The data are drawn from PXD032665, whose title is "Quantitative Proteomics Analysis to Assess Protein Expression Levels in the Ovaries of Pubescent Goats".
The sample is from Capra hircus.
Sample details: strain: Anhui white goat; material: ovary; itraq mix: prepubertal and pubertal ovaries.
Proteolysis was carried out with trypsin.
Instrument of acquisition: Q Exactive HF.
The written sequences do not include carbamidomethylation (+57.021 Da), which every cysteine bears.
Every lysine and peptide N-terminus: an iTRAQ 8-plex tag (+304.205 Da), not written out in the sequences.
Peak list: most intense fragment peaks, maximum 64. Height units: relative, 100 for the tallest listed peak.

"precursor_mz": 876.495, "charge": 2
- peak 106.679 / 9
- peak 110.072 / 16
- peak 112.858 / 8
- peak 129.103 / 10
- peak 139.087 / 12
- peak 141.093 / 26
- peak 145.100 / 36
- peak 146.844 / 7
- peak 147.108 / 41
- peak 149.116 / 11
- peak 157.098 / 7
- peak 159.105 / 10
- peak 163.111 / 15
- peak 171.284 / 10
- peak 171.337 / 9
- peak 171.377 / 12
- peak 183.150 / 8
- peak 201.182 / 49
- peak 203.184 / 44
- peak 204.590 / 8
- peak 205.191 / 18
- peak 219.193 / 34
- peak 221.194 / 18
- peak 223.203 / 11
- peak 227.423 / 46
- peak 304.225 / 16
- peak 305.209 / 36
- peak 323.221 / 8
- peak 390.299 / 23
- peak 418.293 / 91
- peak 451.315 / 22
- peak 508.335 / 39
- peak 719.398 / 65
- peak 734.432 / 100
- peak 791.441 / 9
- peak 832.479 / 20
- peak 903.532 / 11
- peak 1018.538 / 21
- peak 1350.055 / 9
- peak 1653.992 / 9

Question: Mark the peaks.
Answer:
  305.21 cleaved tag
  390.30 a1
  418.29 b1
  451.32 y1
  508.34 y2
  719.40 b3
  734.43 y4
  832.48 b4
  1018.54 b6

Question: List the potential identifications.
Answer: IWDLADPEGK (99%)

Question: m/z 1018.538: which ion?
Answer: m/z 1018.538 is assigned as b6, that is, the first 6 residues (IWDLAD), charge 1+.

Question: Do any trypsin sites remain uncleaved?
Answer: It has none.

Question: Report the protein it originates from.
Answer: Epidermal growth factor receptor substrate 15-like 1 (A0A8C2NSK3), residues 68 to 77 (not unique: other genes encoding it, 2).